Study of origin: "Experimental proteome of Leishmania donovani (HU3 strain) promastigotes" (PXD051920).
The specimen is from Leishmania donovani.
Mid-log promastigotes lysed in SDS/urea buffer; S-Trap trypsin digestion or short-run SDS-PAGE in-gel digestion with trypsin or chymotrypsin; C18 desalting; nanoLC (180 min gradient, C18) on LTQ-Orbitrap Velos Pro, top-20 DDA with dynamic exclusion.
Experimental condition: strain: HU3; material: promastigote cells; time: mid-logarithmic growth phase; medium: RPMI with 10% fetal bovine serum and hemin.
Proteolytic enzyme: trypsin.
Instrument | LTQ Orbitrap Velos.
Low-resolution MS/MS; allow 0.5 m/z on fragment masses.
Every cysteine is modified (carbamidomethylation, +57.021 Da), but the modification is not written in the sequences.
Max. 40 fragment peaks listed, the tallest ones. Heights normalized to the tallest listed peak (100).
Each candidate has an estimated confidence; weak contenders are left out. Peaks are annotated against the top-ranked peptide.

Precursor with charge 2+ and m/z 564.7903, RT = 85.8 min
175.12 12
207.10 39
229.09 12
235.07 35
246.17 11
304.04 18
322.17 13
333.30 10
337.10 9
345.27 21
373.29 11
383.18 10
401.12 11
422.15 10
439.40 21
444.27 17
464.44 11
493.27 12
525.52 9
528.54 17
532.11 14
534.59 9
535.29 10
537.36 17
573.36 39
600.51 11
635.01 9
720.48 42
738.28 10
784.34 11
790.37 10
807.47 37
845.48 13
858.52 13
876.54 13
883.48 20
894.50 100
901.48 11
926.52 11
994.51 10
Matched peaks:
  175.12 y1+
  246.17 y2+
  345.27 y3+
  444.27 y4+
  573.36 y5+
  720.48 y6+
  807.47 y7+
  894.50 y8+
  235.07 b2+
  322.17 b3+
  784.34 b7+
  883.48 b8+
  207.10 a2+
  926.52 a9+
Possible identities:
* YASSFEVVAR 0.99
Mods: none
Theoretical neutral mass: 1127.5611 Da
Precursor error: +4.4 ppm
Explained intensity: 57%
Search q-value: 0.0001
Observed mass: 1127.566 Da
Order not fixed by the main ion series: Y1-A2